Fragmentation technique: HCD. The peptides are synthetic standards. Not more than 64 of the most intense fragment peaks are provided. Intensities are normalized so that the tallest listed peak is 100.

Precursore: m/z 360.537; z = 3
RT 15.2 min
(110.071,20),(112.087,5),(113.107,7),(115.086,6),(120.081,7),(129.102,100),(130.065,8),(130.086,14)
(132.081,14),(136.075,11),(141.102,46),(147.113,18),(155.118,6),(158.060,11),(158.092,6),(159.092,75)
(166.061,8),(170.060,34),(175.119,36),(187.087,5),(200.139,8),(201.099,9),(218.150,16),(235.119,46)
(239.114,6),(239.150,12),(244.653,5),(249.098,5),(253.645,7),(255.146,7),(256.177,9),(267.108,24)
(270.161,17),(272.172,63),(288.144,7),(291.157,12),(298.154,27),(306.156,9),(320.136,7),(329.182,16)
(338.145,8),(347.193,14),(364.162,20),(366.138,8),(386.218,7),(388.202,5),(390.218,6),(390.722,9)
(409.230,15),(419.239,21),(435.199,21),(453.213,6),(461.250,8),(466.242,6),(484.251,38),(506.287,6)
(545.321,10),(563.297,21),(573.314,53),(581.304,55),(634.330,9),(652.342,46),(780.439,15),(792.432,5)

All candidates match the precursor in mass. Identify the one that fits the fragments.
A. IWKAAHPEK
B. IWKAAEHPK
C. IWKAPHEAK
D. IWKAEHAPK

C, i.e. IWKAPHEAK.

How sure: very high
Fragment assignments:
m/z 147.11: y1
m/z 218.15: y2
m/z 347.19: y3
m/z 484.25: y4
m/z 581.30: y5
m/z 291.16: y5²⁺
m/z 652.34: y6
m/z 780.44: y7
m/z 390.72: y7²⁺
m/z 129.10: y1-H2O
m/z 130.09: y1-NH3
m/z 200.14: y2-H2O
m/z 329.18: y3-H2O
m/z 466.24: y4-H2O
m/z 563.30: y5-H2O
m/z 634.33: y6-H2O
m/z 272.17: a2
m/z 306.16: APH internal
m/z 320.14: HEA-H2O internal
m/z 338.15: HEA internal
m/z 364.16: PHE internal
m/z 386.22: WKA internal
m/z 435.20: APHE internal
m/z 110.07: imm. H
m/z 159.09: imm. W
Probable co-eluting peptide: VRYPGPHPR/3 at m/z 360.20, with y1 175.12, b2 256.18, y3 409.23, b3 419.24, y4 506.29, b5 573.31